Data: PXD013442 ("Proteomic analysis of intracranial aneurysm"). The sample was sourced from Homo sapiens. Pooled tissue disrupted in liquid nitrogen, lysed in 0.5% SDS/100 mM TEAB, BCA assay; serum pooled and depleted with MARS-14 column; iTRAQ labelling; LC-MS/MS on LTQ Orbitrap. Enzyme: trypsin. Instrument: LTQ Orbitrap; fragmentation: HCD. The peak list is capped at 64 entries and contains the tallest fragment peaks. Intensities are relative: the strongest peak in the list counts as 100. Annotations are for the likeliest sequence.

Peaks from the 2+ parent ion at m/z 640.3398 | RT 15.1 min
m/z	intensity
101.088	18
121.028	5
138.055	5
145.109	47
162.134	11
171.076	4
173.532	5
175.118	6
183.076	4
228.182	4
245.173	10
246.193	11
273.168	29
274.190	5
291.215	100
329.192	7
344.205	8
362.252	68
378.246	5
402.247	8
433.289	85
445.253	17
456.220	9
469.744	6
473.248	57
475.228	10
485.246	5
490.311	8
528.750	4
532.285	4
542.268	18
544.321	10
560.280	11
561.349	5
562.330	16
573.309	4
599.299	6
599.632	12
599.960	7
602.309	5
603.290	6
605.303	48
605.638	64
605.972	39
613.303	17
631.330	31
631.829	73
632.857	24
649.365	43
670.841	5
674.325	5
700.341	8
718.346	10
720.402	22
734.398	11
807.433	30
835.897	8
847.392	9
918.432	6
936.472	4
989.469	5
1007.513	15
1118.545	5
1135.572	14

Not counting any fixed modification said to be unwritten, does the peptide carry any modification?
Yes, it bears an iTRAQ 4-plex tag on the N-terminus and an iTRAQ 4-plex tag on K10.

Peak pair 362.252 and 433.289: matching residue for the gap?
The spacing of 71.037 matches alanine (A), whose residue mass is 71.037.

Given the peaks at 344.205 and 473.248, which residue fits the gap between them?
Peak-to-peak difference 129.043; matches glutamate (E), residue mass 129.043.

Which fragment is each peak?
291.215 -> y1 +K[+144.1021]; 362.252 -> y2 +A; 433.289 -> y3 +A; 562.330 -> y4 +E; 649.365 -> y5 +S; 720.402 -> y6 +A; 807.433 -> y7 +S; 936.472 -> y8 +E; 1007.513 -> y9 +A; 273.168 -> b1 +[+144.1021]-Q; 344.205 -> b2 +A; 473.248 -> b3 +E; 560.280 -> b4 +S; 718.346 -> b6 +AS; 847.392 -> b7 +E; 918.432 -> b8 +A; 989.469 -> b9 +A; 274.190 -> y1-NH3; 544.321 -> y4-H2O; 456.220 -> b3-NH3; 542.268 -> b4-H2O; 613.303 -> b5-H2O; 700.341 -> b6-H2O; 245.173 -> a1; 445.253 -> a3; 532.285 -> a4; 631.330 -> parent-H2O(2+); 631.829 -> parent-NH3(2+); 145.109 -> cleaved tag

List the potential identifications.
[+144.1021]-QAESASEAAK[+144.1021]
Confidence in the match: near certain